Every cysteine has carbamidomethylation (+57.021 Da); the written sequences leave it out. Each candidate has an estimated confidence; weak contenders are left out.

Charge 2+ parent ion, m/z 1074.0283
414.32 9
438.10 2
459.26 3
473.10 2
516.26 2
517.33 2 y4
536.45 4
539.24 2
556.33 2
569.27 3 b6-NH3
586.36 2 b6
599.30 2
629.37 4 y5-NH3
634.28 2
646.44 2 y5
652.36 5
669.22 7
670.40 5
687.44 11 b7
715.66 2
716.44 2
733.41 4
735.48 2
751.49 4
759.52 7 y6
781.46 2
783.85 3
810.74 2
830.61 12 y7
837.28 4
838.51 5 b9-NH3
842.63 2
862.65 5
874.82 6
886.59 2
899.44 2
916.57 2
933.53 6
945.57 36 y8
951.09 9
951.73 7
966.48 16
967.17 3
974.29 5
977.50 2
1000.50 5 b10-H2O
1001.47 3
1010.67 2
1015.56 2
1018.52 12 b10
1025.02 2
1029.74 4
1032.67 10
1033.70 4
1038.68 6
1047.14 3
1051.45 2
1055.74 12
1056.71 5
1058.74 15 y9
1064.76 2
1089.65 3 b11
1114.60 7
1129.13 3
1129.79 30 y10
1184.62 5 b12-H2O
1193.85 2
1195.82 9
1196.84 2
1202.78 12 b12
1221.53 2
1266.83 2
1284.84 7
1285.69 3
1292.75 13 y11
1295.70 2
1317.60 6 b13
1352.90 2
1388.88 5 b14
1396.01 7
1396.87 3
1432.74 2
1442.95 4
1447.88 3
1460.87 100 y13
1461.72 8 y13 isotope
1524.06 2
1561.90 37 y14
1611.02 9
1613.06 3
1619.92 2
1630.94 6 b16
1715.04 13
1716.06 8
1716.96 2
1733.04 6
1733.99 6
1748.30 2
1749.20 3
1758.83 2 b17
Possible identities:
  GANDDITPAYALN[+0.9840]ALEQIEK, high, 99%
Modified residues: deamidation on N13
Formula: C93H147N23O35
Monoisotopic mass: 2146.0430 Da
Precursor error: -0.4 ppm
Matched intensity: 52%
Bonds covered: 11 of 19
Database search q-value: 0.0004
Protein's organism: Bacillus subtilis
Precursor neutral mass: 2146.042 Da

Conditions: Species sampled: Bacillus subtilis subsp. subtilis str. 168. Conditions of this sample: strain: 168 trp+; material: cells; extract: trypsin digest; method: LTQ Orbitrap Elite, CID. Cleavage enzyme: trypsin. The experiment used CID for fragmentation. Fragment tolerance: 0.5 m/z.